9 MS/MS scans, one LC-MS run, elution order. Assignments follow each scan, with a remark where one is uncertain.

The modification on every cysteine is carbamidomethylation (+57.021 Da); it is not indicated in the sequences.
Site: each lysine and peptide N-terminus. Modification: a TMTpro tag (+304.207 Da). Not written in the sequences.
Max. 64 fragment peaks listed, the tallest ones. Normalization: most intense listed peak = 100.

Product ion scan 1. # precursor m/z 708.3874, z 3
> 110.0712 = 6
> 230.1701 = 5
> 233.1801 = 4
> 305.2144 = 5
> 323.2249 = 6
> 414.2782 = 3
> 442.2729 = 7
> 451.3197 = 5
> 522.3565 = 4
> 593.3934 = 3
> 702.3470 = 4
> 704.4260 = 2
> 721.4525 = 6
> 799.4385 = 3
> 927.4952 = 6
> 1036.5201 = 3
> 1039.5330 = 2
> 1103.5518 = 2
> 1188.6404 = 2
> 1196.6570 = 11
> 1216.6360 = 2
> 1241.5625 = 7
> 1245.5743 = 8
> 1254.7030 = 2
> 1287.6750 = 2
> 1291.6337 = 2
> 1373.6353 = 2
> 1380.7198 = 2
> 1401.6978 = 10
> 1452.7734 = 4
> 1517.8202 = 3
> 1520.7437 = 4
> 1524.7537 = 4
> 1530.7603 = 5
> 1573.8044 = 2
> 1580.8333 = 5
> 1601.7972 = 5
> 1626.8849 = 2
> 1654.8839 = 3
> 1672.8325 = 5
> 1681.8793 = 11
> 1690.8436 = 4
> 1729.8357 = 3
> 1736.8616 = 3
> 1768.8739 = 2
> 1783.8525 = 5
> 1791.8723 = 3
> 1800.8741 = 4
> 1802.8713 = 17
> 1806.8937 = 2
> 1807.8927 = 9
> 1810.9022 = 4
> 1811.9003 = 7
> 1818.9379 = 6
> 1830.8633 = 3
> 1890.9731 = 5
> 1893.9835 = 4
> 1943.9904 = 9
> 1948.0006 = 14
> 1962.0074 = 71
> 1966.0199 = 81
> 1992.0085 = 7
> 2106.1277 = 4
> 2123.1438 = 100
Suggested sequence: unknown

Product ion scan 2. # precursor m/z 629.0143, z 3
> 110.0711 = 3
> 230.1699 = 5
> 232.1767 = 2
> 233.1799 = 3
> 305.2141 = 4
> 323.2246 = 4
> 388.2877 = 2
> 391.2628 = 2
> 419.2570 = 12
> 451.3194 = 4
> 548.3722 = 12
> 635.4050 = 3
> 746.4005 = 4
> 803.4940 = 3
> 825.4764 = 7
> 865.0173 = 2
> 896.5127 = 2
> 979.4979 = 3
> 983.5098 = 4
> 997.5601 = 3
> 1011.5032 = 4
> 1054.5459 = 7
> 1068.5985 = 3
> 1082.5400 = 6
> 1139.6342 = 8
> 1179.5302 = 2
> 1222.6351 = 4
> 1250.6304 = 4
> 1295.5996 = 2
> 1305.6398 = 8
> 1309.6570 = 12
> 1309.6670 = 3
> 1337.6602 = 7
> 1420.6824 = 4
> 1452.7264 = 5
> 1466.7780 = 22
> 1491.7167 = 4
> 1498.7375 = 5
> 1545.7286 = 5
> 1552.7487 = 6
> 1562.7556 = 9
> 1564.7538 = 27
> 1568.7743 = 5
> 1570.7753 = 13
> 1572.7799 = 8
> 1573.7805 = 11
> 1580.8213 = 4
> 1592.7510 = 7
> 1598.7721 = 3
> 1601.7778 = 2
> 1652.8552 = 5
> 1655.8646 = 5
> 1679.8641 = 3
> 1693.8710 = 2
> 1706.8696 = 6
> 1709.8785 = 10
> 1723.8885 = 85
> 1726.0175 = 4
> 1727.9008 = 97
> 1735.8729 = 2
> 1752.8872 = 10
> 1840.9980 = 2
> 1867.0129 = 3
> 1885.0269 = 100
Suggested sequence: unidentified

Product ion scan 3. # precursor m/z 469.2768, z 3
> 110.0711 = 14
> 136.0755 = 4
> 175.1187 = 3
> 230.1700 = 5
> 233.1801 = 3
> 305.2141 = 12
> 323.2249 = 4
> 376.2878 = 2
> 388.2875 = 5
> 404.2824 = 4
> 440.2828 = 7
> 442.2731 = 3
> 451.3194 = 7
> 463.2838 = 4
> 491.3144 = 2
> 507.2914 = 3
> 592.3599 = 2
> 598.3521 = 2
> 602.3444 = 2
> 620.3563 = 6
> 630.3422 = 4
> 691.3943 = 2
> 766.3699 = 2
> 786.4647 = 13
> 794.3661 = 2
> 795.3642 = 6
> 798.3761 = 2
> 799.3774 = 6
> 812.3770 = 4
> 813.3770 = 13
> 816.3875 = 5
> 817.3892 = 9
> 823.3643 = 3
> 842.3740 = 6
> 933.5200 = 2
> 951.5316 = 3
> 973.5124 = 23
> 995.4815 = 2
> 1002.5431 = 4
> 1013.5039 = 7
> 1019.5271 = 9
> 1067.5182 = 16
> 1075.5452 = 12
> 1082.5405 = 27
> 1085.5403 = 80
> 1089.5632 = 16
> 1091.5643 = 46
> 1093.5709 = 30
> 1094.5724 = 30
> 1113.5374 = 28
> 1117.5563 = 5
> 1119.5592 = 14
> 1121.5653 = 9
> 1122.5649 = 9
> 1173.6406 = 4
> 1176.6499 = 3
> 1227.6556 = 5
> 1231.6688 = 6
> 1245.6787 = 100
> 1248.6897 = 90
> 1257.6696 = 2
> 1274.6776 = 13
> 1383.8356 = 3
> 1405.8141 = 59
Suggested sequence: VSEAIEK + a sodium ion in place of a proton (+21.982 Da) (site open)
Confidence: 0.40
Ion assignments: 305.21 [whole tag], 376.29 [a1], 404.28 [b1], 451.32 [y1], 491.31 [b2], 592.36 [a3], 602.34 [y2], 620.36 [b3], 691.39 [b4], 786.46 [y4], 1002.54 [y6], 1405.81 [parent]

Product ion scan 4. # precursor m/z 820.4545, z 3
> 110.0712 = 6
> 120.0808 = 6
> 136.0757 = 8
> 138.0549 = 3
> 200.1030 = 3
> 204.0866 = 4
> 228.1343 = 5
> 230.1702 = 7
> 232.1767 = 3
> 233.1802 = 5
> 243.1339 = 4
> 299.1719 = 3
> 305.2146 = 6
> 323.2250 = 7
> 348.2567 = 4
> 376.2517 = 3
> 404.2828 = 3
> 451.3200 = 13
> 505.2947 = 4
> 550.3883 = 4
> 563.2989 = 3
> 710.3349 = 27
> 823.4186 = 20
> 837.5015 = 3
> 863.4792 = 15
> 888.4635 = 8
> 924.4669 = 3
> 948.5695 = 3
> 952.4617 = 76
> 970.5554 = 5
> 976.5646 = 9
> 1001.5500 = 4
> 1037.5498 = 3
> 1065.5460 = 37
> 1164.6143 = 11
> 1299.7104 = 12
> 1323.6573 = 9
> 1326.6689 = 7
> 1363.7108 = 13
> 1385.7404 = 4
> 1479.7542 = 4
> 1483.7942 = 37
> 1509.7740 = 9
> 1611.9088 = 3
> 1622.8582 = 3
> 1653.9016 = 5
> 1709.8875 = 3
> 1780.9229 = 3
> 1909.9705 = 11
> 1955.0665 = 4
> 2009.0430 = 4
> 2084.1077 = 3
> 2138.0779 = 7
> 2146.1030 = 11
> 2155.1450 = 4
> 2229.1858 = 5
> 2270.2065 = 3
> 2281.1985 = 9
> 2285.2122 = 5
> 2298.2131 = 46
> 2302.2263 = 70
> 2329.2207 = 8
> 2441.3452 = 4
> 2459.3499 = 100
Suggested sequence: AETSLGIPSPTEISAEVK with a sodium ion in place of a proton (+21.982 Da) (unlocalised)
Confidence: 0.90
Ion assignments: 305.21 [whole tag], 348.26 [a1], 376.25 [b1], 451.32 [y1], 505.29 [b2], 550.39 [y2], 837.50 [y5], 863.48 [b6], 948.57 [a7], 976.56 [b7], 1299.71 [y9], 1483.79 [y11], 1509.77 [b12], 1622.86 [b13], 1653.90 [y13], 1709.89 [b14], 1780.92 [b15], 1909.97 [b16], 1955.07 [y16], 2009.04 [b17], 2084.11 [y17], 2459.35 [parent]

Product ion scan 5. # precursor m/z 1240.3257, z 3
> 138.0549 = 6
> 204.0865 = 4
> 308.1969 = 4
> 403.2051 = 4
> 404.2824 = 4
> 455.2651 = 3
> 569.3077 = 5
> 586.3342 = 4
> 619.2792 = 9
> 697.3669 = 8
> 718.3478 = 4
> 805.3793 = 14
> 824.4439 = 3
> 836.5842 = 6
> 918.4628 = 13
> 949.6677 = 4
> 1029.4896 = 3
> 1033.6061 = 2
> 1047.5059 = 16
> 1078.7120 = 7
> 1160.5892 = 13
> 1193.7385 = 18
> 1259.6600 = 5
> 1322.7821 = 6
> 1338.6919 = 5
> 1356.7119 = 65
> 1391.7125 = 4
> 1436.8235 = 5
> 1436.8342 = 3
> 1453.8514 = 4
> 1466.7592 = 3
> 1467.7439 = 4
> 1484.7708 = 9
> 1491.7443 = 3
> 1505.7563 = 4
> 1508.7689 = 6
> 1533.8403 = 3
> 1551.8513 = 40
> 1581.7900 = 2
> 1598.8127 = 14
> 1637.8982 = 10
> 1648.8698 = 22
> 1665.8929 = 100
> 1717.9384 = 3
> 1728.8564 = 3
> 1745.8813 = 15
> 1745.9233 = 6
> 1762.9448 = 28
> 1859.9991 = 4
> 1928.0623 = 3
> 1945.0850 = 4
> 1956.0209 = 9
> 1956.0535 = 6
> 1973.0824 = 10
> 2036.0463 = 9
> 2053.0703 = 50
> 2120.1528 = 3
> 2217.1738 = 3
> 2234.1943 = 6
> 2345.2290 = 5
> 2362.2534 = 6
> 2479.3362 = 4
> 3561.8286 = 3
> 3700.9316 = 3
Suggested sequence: VKLEDENDNPPIFNQPVIELSVSENNR with an M+1 precursor
Confidence: 0.99
Ion assignments: 308.20 [internal PPI], 403.21 [y3], 404.28 [b1], 455.27 [internal PPIF], 569.31 [internal PPIFN], 619.28 [y5], 697.37 [internal PPIFNQ], 718.35 [y6], 805.38 [y7], 824.44 [b9-H2O^2], 836.58 [b2], 918.46 [y8], 949.67 [b3], 1029.49 [y9-H2O], 1047.51 [y9], 1078.71 [b4], 1160.59 [y10], 1193.74 [b5], 1259.66 [y11], 1322.78 [b6], 1338.69 [y12-H2O], 1356.71 [y12], 1436.82 [b7], 1466.76 [y13-H2O], 1467.74 [y13-NH3], 1484.77 [y13], 1533.84 [b8-H2O], 1551.85 [b8], 1581.79 [y14-NH3], 1598.81 [y14], 1637.90 [a9], 1648.87 [b9-NH3], 1665.89 [b9], 1728.86 [y15-NH3], 1745.88 [y15], 1745.92 [b10-NH3], 1762.94 [b10], 1860.00 [b11], 1945.09 [a12], 1956.02 [y17], 1956.05 [b12-NH3], 1973.08 [b12], 2036.05 [y18-NH3], 2053.07 [y18], 2120.15 [b13], 2217.17 [b14-NH3], 2234.19 [b14], 2345.23 [b15-NH3], 2362.25 [b15]

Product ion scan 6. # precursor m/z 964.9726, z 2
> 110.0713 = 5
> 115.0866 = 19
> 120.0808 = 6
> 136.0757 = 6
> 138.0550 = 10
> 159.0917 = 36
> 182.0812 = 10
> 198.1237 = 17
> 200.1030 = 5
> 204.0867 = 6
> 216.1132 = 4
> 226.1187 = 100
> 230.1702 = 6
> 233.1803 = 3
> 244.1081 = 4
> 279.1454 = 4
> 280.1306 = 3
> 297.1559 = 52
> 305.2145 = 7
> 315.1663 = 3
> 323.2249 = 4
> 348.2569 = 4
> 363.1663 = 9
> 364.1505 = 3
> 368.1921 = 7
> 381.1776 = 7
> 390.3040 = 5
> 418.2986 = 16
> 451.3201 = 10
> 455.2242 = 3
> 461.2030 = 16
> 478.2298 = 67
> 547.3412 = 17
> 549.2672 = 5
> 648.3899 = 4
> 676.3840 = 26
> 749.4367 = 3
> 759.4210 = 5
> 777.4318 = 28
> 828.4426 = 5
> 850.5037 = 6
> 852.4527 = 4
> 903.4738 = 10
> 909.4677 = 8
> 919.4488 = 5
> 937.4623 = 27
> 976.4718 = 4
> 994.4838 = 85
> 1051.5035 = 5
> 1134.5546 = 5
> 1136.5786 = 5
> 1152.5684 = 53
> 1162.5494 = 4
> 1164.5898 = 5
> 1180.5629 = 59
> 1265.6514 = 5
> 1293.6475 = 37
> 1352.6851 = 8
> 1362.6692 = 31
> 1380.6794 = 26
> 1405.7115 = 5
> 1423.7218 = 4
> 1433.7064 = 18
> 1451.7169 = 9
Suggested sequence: LEETCGWLSAPQAY
Confidence: 0.99
Ion assignments: 136.08 [imm Y], 159.09 [imm W], 182.08 [y1], 198.12 [internal PQ-CO], 200.10 [internal QA], 216.11 [internal GW-CO], 226.12 [internal PQ], 244.11 [internal GW], 297.16 [internal APQ], 305.21 [whole tag], 363.17 [y3-H2O], 364.15 [y3-NH3], 368.19 [internal APQA], 381.18 [y3], 390.30 [a1], 418.30 [b1], 461.20 [y4-NH3], 478.23 [y4], 547.34 [b2], 549.27 [y5], 648.39 [a3], 676.38 [b3], 749.44 [a4], 759.42 [b4-H2O], 777.43 [b4], 909.47 [a5], 919.45 [b5-H2O], 937.46 [b5], 976.47 [b6-H2O], 994.48 [b6], 1152.57 [a7], 1162.55 [b7-H2O], 1180.56 [b7], 1265.65 [a8], 1293.65 [b8], 1352.69 [a9], 1362.67 [b9-H2O], 1380.68 [b9], 1423.72 [a10], 1433.71 [b10-H2O], 1451.72 [b10]

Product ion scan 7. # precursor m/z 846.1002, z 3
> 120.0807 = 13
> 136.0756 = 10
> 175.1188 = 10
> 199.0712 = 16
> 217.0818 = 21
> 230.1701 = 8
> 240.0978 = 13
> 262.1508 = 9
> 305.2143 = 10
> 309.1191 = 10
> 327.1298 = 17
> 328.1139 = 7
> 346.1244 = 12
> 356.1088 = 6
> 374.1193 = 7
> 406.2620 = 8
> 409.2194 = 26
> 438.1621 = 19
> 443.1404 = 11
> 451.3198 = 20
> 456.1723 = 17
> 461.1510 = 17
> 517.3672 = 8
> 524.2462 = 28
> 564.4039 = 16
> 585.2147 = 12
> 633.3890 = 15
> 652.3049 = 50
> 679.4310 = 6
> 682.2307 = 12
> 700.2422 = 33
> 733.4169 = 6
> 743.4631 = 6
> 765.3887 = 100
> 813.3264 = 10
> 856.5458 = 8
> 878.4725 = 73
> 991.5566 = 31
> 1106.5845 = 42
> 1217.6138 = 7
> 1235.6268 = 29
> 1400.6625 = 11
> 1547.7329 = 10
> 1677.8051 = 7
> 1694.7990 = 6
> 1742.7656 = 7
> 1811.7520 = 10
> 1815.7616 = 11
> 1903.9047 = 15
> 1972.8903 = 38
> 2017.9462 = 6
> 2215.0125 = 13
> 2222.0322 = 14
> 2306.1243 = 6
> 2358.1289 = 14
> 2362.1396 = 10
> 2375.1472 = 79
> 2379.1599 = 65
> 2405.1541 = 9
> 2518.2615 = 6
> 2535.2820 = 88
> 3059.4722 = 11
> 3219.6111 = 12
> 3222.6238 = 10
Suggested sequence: TLNPEFNEEFFYDIK plus a sodium ion in place of a proton (+21.982 Da), site not determined
Confidence: 0.40
Ion assignments: 120.08 [imm F], 136.08 [imm Y], 305.21 [whole tag], 406.26 [b1], 451.32 [y1], 564.40 [y2], 633.39 [b3], 679.43 [y3], 1400.66 [b9], 1547.73 [b10], 1677.81 [y10], 1694.80 [b11], 1903.90 [y12], 1972.89 [b13], 2017.95 [y13]

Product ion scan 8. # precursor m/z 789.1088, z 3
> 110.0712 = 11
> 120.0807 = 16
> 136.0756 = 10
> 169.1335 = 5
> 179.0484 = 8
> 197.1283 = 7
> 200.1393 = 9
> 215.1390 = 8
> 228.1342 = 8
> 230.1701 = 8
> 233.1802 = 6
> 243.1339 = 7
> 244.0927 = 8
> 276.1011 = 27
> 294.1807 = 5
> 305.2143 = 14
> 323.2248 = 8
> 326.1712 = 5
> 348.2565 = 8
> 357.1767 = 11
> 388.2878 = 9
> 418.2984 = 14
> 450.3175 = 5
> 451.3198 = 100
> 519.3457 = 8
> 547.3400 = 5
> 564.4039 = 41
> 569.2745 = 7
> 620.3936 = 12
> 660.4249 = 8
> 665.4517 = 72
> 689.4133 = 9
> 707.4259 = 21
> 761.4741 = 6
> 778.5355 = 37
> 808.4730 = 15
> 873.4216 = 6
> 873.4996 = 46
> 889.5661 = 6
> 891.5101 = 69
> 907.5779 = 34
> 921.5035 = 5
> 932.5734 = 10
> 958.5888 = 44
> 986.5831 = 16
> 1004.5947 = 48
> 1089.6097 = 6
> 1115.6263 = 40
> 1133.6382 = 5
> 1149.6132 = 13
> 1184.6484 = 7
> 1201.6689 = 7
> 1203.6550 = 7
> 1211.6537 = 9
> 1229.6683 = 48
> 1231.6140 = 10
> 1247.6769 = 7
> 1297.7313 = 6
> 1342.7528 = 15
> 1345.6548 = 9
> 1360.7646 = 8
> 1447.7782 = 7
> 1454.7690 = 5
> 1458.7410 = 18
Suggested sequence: LTTSTT[Phospho]IENIEITIK
Confidence: 0.98
Ion assignments: 197.13 [internal IT-H2O], 200.14 [internal NI-CO], 215.14 [internal IT], 228.13 [internal NI], 243.13 [internal IE], 244.09 [internal EN], 305.21 [whole tag], 357.18 [internal IEN], 418.30 [b1], 451.32 [y1], 519.35 [b2], 564.40 [y2], 620.39 [b3], 665.45 [y3], 689.41 [b4-H2O], 707.43 [b4], 778.54 [y4], 808.47 [b5], 889.57 [y5-H2O], 891.51 [b6-H3PO4], 907.58 [y5], 1004.59 [b7-H3PO4], 1133.64 [b8-H3PO4], 1231.61 [b8], 1247.68 [b9-H3PO4], 1345.65 [b9], 1360.76 [b10-H3PO4], 1458.74 [b10]

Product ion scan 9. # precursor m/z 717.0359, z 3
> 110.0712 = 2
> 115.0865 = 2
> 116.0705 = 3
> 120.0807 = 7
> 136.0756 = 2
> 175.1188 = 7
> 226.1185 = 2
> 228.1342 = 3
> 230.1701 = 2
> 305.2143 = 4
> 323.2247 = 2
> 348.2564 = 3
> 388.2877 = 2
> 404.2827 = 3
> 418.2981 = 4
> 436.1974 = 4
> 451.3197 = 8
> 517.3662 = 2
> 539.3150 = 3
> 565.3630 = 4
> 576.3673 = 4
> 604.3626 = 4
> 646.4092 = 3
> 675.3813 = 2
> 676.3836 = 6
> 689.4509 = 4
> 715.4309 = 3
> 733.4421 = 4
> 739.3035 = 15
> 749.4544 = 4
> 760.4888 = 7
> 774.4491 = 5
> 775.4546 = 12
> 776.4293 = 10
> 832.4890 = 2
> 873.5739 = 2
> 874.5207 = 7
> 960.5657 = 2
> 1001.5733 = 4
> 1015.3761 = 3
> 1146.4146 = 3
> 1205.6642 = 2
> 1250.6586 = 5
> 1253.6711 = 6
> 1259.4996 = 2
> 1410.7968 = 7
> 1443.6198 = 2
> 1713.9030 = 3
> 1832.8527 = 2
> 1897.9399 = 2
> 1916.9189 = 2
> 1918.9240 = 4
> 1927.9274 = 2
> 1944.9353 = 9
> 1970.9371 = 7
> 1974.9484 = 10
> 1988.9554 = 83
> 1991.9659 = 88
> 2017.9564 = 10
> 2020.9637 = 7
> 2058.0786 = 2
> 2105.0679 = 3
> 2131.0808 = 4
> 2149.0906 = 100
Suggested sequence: GTLIALLMGVDSSETCR + a sodium ion in place of a proton (+21.982 Da) (site open)
Confidence: 0.40
Ion assignments: 175.12 [y1], 305.21 [whole tag], 436.20 [y3], 576.37 [b3], 689.45 [b4], 739.30 [y6], 760.49 [b5], 873.57 [b6], 1015.38 [y9-NH3], 1146.41 [y10-NH3], 1259.50 [y11-NH3], 1410.80 [b11], 1443.62 [y13-NH3], 1713.90 [b14], 2149.09 [parent]

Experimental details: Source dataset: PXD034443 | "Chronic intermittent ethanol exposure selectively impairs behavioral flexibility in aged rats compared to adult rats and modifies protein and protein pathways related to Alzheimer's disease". In terms of species, the sample is from Rattus norvegicus. Sample details: material: hippocampus; time: aged (70 weeks old at start); tmt mix: ethanol gavage and water gavage rats; fraction: 23. The proteins had been digested by trypsin. Tandem mass spectra were obtained on Q Exactive HF.